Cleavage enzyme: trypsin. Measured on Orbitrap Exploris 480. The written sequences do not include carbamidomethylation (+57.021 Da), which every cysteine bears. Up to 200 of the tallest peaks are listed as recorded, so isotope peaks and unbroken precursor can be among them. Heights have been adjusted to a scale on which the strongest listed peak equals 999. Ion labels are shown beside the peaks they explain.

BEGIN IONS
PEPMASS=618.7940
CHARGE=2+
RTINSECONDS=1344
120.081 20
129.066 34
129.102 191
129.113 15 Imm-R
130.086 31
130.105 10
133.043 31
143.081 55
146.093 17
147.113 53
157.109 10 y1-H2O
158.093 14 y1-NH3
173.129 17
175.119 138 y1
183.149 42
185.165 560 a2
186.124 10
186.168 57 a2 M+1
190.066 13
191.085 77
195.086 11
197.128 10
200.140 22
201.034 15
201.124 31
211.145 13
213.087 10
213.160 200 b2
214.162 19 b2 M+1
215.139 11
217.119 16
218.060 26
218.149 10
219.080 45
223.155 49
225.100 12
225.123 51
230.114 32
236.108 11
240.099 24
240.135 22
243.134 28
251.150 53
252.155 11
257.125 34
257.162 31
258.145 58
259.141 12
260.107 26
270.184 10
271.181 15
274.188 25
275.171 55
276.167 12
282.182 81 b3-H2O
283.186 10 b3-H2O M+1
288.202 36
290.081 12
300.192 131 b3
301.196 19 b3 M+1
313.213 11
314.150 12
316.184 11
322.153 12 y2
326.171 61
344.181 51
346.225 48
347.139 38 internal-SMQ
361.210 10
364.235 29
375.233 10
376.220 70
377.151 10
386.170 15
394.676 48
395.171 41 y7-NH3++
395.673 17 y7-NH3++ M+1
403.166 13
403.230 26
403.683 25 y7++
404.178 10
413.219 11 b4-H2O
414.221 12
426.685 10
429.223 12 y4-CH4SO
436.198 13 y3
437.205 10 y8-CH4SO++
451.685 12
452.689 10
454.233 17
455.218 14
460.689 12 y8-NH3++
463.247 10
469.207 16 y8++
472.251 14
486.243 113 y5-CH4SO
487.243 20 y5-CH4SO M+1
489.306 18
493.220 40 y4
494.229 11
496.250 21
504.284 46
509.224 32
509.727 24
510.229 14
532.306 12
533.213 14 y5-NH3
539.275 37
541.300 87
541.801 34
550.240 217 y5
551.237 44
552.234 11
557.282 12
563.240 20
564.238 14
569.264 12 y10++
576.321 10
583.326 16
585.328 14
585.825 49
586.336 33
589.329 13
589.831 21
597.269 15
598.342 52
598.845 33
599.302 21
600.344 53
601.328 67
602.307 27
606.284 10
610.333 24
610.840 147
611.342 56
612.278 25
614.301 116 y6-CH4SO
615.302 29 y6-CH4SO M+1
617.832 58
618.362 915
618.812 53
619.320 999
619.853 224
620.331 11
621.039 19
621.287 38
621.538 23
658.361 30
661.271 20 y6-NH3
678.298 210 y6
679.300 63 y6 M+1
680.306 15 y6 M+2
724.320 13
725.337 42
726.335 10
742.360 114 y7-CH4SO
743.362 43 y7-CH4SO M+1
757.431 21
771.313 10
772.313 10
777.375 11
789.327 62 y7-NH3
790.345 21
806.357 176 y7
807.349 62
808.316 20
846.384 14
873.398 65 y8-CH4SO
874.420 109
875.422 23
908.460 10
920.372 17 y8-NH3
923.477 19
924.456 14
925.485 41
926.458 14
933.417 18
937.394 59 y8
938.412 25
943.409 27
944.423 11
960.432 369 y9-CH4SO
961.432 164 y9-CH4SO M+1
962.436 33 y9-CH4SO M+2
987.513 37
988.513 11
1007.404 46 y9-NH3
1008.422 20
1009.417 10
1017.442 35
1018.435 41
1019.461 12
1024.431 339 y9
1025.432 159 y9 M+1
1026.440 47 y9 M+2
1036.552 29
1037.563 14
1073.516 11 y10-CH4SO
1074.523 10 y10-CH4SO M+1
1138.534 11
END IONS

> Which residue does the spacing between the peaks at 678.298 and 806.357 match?
The spacing comes out at 128.059. That corresponds to glutamine (Q), residue mass 128.059.

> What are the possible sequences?
VISMQQGGNM(+15.99)R (very strong, 99%)

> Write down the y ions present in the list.
y1, y2, y3, y4, y5, y6, y7, y8, y9 and y10.